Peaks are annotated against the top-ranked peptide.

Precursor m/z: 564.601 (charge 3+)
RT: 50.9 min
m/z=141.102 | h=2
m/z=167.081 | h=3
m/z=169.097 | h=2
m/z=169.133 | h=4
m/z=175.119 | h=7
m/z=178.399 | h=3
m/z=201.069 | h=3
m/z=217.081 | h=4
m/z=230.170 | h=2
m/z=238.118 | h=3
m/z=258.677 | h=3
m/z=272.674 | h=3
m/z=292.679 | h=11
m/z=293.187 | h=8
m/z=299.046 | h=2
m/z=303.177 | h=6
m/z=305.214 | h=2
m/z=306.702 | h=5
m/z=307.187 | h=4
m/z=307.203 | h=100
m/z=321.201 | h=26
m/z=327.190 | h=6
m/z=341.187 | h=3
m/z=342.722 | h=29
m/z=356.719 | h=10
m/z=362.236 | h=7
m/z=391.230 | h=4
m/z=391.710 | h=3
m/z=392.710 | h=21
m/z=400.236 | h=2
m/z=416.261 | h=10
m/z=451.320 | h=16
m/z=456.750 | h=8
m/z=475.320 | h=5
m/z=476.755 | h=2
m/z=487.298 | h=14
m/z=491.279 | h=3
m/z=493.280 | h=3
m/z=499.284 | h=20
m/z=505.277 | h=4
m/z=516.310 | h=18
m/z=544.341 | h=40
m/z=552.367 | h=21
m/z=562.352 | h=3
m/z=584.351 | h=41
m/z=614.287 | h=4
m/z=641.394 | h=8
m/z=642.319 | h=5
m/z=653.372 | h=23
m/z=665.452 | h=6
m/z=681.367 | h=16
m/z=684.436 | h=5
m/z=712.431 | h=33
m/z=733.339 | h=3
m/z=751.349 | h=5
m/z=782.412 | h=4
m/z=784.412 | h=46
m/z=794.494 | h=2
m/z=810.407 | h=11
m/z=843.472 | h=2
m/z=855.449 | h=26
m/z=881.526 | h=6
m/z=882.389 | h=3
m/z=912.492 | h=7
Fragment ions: 175.119 = y1 +R, 303.177 = y2 +Q, 416.261 = y3 +L, 487.298 = y4 +A, 584.351 = y5 +P, 292.679 = y5++, 751.349 = y6 +S(+79.97), 882.389 = y7 +M, 362.236 = b1 +(+304.21)-G, 475.320 = b2 +L, 642.319 = b3 +S(+79.97), 810.407 = b5 +PA, 653.372 = y6-H3PO4, 733.339 = y6-H2O, 327.190 = y6-H3PO4++, 784.412 = y7-H3PO4, 392.710 = y7-H3PO4++, 855.449 = y8-H3PO4, 476.755 = y9-H3PO4++, 544.341 = b3-H3PO4, 641.394 = b4-H3PO4, 712.431 = b5-H3PO4, 843.472 = b6-H3PO4, 782.412 = a5, 141.102 = int PA-CO, 169.097 = int PA, 299.046 = int MS(+79.97), 305.214 = tag ion
Candidates:
1. (+304.21)-GLS(+79.97)PAMS(+79.97)PALQR	secure
Mods: a TMTpro tag on the N-terminus, phosphorylation on S3 and phosphorylation on S7
Calculated monoisotopic mass: 1690.7839 Da
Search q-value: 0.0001
Order not fixed by the main ion series: P4-A5

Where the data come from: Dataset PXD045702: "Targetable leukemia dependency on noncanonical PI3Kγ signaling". The sample was prepared from Homo sapiens. Sample details: extract: phosphopeptide enrichment (Fe-NTA). The peptides come from proteins digested with trypsin. Tandem mass spectra were obtained on Orbitrap Fusion Lumos by means of HCD fragmentation.